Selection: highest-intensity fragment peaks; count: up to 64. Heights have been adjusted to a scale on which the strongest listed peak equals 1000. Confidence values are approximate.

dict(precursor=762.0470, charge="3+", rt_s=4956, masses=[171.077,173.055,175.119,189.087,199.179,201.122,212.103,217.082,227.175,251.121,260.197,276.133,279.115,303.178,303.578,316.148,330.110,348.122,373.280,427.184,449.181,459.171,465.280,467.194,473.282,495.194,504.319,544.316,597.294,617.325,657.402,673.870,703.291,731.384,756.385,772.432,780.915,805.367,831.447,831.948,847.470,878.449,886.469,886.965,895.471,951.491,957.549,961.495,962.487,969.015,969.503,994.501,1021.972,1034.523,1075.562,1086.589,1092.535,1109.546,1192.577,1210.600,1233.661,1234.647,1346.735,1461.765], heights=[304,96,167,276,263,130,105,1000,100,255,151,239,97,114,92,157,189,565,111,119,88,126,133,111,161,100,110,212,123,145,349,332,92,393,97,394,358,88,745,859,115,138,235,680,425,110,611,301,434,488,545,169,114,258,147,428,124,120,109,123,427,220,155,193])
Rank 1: TDMFQTVDLFEGKDLAAVQR - almost certain
Chemical formula: C100H158N26O33S
Theoretical neutral mass: 2283.1205 Da
Cleavages seen: 16 of 19
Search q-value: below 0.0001
Taxon: Bos taurus
Measured neutral mass: 2283.119 Da
Residues the ladder does not order: T1-D2, G12-K13, A17-V18
Annotated peaks:
* 217.082 = b2
* 831.948 = y15++ M+1
* 831.447 = y15++
* 886.965 = y16-NH3++
* 957.549 = y9
* 348.122 = b3
* 969.015 = y17++
* 1086.589 = y10
* 1233.661 = y11
* 895.471 = y16++
* 772.432 = y7
* 731.384 = y13++
* 780.915 = y14++
* 657.402 = y6
* 673.870 = y12++
* 189.087 = a2
* 1034.523 = y18++
* 251.121 = int(MF-CO)
* 276.133 = int(FQ)
* 886.469 = y16-H2O++
* 544.316 = y5
* 1461.765 = y13
* 330.110 = b3-H2O
* 175.119 = y1
* 473.282 = y4
* 316.148 = int(TVD)
* 1346.735 = y12
* 617.325 = y11++
* 201.122 = int(TV)
* 303.178 = y2
* 467.194 = a4
* 495.194 = b4
* 756.385 = prec-NH3+++
* 279.115 = int(MF)
* 805.367 = b7-H2O
Likely co-fragmented peptide: IITHPNFNGNTLDNDIMLIK, charge 3, m/z 761.73; its peaks: b2 227.175, y2 260.197, y3 373.280, b4 465.280, y4 504.319, y8 961.495

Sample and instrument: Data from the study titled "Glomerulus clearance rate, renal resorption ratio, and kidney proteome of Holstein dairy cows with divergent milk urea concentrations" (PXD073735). The specimen is from Bos taurus. Recorded for this sample: strain: German Holstein; material: kidney cortex and medulla; medium: total mixed ration, 15% crude protein. Digestion was done with trypsin. Note that the instrument was Q Exactive HF.